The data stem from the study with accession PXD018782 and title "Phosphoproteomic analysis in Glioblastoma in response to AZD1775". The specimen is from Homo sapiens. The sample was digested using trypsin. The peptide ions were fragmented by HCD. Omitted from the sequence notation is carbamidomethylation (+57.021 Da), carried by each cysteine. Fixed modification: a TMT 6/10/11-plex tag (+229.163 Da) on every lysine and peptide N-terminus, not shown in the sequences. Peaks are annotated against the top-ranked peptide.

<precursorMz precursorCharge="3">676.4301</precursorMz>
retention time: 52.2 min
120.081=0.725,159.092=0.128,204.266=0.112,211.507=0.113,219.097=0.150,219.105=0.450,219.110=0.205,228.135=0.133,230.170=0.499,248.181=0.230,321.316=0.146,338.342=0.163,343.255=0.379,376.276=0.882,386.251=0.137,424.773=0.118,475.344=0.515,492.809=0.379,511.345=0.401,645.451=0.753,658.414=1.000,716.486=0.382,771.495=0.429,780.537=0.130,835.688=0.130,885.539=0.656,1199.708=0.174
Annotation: 376.276 [y1], 475.344 [y2], 645.451 [y4], 716.486 [y5], 343.255 [b1], 511.345 [b3], 658.414 [b4], 771.495 [b5], 885.539 [b6], 228.135 [int(LN)], 120.081 [imm. F], 230.170 [whole tag]
Peptide call: IPAFLNVVDIAGLVK
Est. probability: 0.99
Other contenders: none close
Mods: only the fixed ones | Calculated mass: 2026.2596 Da | Mass error: +4.4 ppm | Bonds covered: 9 of 14 | Taxon: Homo sapiens | Observed mass: 2026.268 Da | Order taken from the database: P2-A3, V7-I10, G12-L13